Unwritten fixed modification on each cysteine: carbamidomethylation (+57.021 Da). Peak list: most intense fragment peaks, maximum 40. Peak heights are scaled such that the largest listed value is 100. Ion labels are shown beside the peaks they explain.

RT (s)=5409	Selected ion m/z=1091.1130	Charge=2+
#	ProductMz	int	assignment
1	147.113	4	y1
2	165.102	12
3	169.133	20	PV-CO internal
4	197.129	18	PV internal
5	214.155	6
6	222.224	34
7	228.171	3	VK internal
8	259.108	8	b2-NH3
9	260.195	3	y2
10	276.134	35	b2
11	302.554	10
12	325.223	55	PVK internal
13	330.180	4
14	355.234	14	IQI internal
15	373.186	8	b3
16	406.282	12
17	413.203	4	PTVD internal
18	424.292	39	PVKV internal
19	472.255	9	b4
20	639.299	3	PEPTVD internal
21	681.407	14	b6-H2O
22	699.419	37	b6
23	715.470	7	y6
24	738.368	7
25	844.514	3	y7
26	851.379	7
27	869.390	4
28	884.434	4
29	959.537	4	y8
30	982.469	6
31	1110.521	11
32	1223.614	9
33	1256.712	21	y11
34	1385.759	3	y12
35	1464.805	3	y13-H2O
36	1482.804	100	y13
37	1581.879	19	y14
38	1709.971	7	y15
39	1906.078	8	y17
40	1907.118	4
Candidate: FQPVKVPEPTVDETIQILK
Conf.: 99%
Alternative assignments: n/a
Elemental formula: C101H165N23O30
Calculated monoisotopic mass: 2180.2093 Da
Error: +1.0 ppm
Bonds covered: 12 of 18
Measured neutral mass: 2180.211 Da

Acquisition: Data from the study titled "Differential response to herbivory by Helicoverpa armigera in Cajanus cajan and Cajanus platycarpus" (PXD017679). Sample: Cajanus cajan. Sample conditions: material: leaf. Digestion: trypsin. Spectra were acquired on Q Exactive HF.